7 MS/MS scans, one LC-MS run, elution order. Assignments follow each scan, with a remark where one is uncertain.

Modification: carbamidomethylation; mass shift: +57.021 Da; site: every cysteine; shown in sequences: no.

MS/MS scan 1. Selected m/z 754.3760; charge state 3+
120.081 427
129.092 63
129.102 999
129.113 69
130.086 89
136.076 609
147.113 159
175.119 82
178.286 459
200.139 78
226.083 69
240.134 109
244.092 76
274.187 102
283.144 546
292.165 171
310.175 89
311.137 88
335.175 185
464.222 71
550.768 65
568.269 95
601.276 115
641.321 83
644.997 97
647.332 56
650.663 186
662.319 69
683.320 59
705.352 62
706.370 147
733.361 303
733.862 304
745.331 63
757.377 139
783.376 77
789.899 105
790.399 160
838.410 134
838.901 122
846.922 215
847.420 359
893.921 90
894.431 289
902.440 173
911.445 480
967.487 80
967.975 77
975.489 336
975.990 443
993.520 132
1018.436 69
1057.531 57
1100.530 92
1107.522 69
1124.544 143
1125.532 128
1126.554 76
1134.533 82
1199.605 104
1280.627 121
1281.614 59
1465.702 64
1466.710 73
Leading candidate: FYKENLGQGVMVHRHEGMK picked at isotope +1 [99%]
Modifications: none | Protein match: Epoxide hydrolase 1 (Ephx1, Q9D379)
Explained peaks: 129.102 y1-H2O | 136.076 immonium Y | 283.144 a2 | 911.445 y16 2+ | 975.990 y17 2+ M+1 | 120.081 immonium F | 847.420 y15 2+ M+1 | 975.489 y17 2+ | 733.862 y13 2+ M+1 | 733.361 y13 2+ | 894.431 y7 | 846.922 y15 2+ | 650.663 y17 3+ | 335.175 y3 | 902.440 y16-H2O 2+ | 292.165 internal YK | 790.399 y14 2+ M+1 | 147.113 y1 | 1124.544 y9 | 757.377 y6 | 838.410 y15-NH3 2+ | 993.520 y8 | 1280.627 y11 | 601.276 y5 | 789.899 y14 2+ | 568.269 b4 | 130.086 y1-NH3 | 311.137 b2 | 244.092 internal EN | 1466.710 y13 M+1 | 464.222 y4 | 129.113 immonium R | 226.083 internal EN-H2O | 1107.522 y9-NH3 | 1465.702 y13

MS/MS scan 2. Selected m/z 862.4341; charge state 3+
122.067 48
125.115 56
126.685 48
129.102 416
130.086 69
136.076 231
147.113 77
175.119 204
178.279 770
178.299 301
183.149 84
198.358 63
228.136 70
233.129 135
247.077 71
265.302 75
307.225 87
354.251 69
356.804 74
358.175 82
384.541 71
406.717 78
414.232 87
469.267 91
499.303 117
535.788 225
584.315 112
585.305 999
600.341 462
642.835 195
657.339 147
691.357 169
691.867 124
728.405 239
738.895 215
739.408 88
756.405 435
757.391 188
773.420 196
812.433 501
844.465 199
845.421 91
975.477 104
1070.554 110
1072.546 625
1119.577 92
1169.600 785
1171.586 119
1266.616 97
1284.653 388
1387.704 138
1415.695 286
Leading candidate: DRGSALGVKADVDMPPYPDTPVQR picked at isotope +1 [90%]
Modifications: none | Protein match: Tudor domain-containing protein 7 (Tdrd7, Q8K1H1)
Explained peaks: 585.305 y10 2+ | 1169.600 y10 | 1072.546 y9 | 812.433 y7 | 600.341 y5 | 756.405 b8 | 1284.653 b13 | 1415.695 b14 | 728.405 a8 | 136.076 immonium Y | 535.788 b11 2+ | 175.119 y1 | 642.835 b13 2+ | 657.339 b7 | 1387.704 a14 | 499.303 y4 | 1070.554 b11 | 975.477 y8 | 1119.577 y21-H2O 2+ | 469.267 b10-H2O 2+ | 358.175 internal PPY | 406.717 y7 2+ | 247.077 internal DM | 228.136 internal VQ

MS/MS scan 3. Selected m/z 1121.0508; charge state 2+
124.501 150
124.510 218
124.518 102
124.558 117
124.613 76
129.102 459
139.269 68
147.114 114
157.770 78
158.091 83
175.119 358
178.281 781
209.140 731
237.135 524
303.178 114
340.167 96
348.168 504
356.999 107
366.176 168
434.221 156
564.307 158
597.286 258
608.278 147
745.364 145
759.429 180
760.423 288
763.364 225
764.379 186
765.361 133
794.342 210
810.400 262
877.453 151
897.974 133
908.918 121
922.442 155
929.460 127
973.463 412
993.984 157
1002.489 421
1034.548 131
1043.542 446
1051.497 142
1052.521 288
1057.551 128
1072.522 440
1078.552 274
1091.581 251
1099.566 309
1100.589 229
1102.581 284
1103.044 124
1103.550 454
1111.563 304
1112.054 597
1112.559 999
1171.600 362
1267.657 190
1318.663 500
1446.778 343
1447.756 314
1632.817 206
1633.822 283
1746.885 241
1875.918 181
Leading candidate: HVEQNGEKFVVYNVYMAGR picked at isotope +1 [99%]
Modifications: none | Protein match: Sorting nexin-27 (Snx27, Q3UHD6)
Explained peaks: 1112.559 parent-NH3 2+ M+1 | 209.140 a2 | 1112.054 parent-NH3 2+ | 237.135 b2 | 348.168 b3-H2O | 1318.663 y11 | 1072.522 y9 | 1002.489 y17 2+ | 973.463 y8 | 1171.600 y10 | 175.119 y1 | 1446.778 y12 | 1111.563 parent-H2O 2+ | 1633.822 y14 M+1 | 810.400 y7 | 597.286 y5 | 1746.885 y15 | 794.342 b7 | 1632.817 y14 | 1267.657 b11 | 764.379 b13-NH3 2+ | 366.176 b3 | 993.984 y17-NH3 2+ | 434.221 y4 | 922.442 b8 | 608.278 b5 | 1051.497 b9-H2O | 929.460 y16-NH3 2+ | 303.178 y3 | 158.091 y1-NH3

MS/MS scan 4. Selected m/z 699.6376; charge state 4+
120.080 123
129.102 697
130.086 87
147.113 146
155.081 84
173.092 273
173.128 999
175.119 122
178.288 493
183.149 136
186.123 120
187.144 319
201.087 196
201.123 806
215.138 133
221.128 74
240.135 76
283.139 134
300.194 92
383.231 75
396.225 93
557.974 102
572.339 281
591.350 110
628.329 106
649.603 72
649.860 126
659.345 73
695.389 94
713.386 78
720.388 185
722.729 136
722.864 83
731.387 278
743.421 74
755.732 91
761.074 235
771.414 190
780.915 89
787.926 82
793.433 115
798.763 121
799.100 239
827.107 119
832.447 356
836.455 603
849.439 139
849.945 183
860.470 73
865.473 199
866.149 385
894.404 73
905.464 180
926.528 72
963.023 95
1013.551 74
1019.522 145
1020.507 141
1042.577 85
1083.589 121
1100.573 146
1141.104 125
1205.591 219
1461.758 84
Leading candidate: SLVTLDGGKLIHVQKWNGQETTLTR picked at isotope +1 [99%]
Modifications: none | Protein match: Fatty acid-binding protein, heart (Fabp3, P11404)
Explained peaks: 173.128 a2 | 201.123 b2 | 832.447 y22 3+ | 187.144 internal TL-CO | 731.387 y12 2+ | 799.100 y21 3+ M+1 | 761.074 y20 3+ | 1205.591 y10 | 865.473 y23 3+ | 720.388 y6 | 849.945 y14 2+ M+1 | 905.464 y8 | 1019.522 y9 | 849.439 y14 2+ | 722.729 y19 3+ | 215.138 internal TL | 1141.104 y20 2+ | 175.119 y1 | 798.763 y21 3+ | 1083.589 y19 2+ | 186.123 y3-H2O 2+ | 591.350 y5 | 300.194 b3 | 780.915 y13 2+ | 1461.758 y12 | 722.864 y12-NH3 2+ | 383.231 b4-H2O

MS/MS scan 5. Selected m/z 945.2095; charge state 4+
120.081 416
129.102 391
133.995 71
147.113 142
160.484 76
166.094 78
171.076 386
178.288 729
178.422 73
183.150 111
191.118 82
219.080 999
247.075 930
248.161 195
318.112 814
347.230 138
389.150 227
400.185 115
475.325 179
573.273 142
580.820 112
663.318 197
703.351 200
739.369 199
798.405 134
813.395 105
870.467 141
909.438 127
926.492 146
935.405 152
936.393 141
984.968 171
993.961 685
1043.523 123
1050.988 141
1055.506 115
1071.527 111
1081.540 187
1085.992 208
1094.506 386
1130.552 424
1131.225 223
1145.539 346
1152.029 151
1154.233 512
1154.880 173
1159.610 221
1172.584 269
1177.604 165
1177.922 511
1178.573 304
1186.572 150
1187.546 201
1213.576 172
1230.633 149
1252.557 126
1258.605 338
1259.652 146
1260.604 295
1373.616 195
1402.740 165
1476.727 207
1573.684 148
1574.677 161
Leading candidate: DMAAFNERPIIFALSNPTSKAECSAEQCYKVTK picked at isotope +1 [99%]
Modifications: only the fixed ones | Protein match: NADP-dependent malic enzyme (Me1, P06801)
Explained peaks: 219.080 a2 | 247.075 b2 | 318.112 b3 | 993.961 y17 2+ | 120.081 immonium F | 129.102 y1-H2O | 1094.506 y19 2+ | 1145.539 b10 | 389.150 b4 | 1085.992 y19-NH3 2+ | 1476.727 b13 | 703.351 b12 2+ | 1373.616 y11 | 248.161 y2 | 475.325 y4 | 1213.576 y10 | 984.968 y17-H2O 2+ | 1574.677 y13 M+1 | 935.405 b8 | 1186.572 y21 2+ | 1573.684 y13 | 147.113 y1 | 573.273 b10 2+ | 1050.988 y18 2+ | 347.230 y3 | 909.438 y7-NH3 | 1055.506 y8 | 400.185 internal SNPT

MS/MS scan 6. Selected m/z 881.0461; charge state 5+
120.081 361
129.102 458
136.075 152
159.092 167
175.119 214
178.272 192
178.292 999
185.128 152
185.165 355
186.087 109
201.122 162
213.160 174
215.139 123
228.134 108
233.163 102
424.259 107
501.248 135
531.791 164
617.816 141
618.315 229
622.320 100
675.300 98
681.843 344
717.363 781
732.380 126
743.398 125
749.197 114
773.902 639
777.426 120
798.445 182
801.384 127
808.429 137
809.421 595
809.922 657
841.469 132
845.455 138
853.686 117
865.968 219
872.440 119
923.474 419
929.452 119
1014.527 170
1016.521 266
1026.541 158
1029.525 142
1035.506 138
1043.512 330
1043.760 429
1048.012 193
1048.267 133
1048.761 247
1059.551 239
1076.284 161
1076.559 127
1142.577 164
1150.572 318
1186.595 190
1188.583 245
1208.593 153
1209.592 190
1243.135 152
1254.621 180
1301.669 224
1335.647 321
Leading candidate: VLQDAIHEFSGTCEELRVTIANADLALAQGDTDRALSMLR picked at isotope +1 [90%]
Modifications: only the fixed ones | Protein match: Tetratricopeptide repeat protein 21B (Ttc21b, Q0HA38)
Explained peaks: 717.363 y13 2+ | 809.922 y15 2+ M+1 | 773.902 y14 2+ | 809.421 y15 2+ | 923.474 y17 2+ | 120.081 immonium F | 185.165 a2 | 681.843 y12 2+ | 1335.647 b24 2+ | 618.315 y11 2+ M+1 | 865.968 y16 2+ | 175.119 y1 | 213.160 b2 | 531.791 y9 2+ | 1208.593 y33 3+ | 617.816 y11 2+ | 777.426 b7

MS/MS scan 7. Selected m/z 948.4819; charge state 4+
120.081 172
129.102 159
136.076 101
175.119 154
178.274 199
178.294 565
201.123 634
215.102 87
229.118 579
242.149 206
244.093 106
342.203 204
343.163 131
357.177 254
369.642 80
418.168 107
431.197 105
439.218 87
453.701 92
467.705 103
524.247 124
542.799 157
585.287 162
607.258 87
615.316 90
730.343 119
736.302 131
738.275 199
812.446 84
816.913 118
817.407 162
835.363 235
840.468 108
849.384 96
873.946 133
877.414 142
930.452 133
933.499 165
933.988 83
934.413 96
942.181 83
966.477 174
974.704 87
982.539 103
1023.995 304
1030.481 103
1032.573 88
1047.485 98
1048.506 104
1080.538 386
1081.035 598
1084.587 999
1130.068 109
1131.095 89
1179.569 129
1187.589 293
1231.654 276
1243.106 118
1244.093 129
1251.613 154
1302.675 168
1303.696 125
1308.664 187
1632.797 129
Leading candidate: HENDQNPVLIDTGMYVVGIQWNHIGSVLAVAGSQK picked at isotope +1 [45%]
Explained peaks: 738.275 b6 | 129.102 y1-H2O | 524.247 b9 2+ | 418.168 b7 2+ | 1048.506 b19 2+ | 982.539 y19 2+ | 467.705 b8 2+ | 136.076 immonium Y | 1047.485 b9 | 934.413 b8 | 369.642 b6 2+

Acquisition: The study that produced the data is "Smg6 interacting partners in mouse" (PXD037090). The biological material was derived from Mus musculus. Recorded for this sample: material: chromatoid body from testis; genotype: Smg6 germ-cell conditional knockout (Ngn3-Cre); extract: DDX4 immunoprecipitation (chromatoid body isolation). Digested with trypsin. Peptides were fragmented with HCD and the spectra were recorded on LTQ Orbitrap Elite.